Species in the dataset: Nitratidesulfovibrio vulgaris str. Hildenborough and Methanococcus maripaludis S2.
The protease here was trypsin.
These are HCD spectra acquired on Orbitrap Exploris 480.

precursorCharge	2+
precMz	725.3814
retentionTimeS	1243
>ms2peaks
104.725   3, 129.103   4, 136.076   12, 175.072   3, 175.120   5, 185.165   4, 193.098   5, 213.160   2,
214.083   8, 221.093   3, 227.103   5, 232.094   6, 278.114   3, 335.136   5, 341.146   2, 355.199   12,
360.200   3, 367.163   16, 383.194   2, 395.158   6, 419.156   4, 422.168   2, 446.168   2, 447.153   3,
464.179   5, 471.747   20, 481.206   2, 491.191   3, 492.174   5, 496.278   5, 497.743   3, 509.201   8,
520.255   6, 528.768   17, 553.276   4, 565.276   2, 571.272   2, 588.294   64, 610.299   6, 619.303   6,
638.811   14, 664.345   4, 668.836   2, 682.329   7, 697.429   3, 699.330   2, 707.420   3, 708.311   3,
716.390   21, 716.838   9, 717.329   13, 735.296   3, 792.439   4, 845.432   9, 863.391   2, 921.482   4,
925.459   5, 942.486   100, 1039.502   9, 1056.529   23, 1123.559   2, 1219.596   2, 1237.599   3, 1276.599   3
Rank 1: LVNW[+15.9949]EKVENFR
Certainty: low
Measured neutral mass: 1448.748 Da
Peak assignments: 619.303 y_9²⁺, 610.299 y_9-H2O²⁺, 175.120 y_1, 792.439 y_6, 185.165 a_2, 921.482 y_7, 664.345 y_5, 553.276 y_8-H2O²⁺, 1237.599 y_9, 565.276 y_4, 213.160 b_2, 1123.559 y_8, 668.836 y_10²⁺, 1219.596 y_9-H2O